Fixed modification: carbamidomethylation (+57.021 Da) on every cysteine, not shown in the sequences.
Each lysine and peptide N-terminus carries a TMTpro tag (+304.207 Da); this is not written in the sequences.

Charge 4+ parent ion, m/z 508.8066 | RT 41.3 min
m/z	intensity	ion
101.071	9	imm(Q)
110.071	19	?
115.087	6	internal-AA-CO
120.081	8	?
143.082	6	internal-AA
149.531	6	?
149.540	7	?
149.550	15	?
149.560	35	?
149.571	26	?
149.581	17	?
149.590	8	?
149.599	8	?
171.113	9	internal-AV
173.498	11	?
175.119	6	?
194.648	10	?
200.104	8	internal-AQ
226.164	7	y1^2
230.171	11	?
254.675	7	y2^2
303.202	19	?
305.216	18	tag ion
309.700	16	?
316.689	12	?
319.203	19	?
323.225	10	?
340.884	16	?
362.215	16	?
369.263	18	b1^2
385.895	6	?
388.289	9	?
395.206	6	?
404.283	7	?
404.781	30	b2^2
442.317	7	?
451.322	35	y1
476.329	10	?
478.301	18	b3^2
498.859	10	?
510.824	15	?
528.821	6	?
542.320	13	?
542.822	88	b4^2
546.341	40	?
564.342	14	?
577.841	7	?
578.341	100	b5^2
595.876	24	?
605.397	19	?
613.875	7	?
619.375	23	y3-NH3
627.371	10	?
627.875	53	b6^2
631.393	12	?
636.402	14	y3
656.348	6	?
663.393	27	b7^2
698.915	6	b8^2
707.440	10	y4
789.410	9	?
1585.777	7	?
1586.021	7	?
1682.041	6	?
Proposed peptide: KAM[+15.9949]EAVAAQGK
Certainty: very strong, 99%
Modified residues: oxidation on M3 | Chemical formula: C70[13C]21H157N17[15N]6O25S | Theoretical neutral mass: 2031.1968 Da | Bonds covered: 10 of 10 | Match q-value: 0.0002 | Observed mass: 2031.197 Da

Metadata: Source species: Mus musculus. The digest was prepared with trypsin. The mass spectrometer used was Orbitrap Fusion, with HCD as the fragmentation method.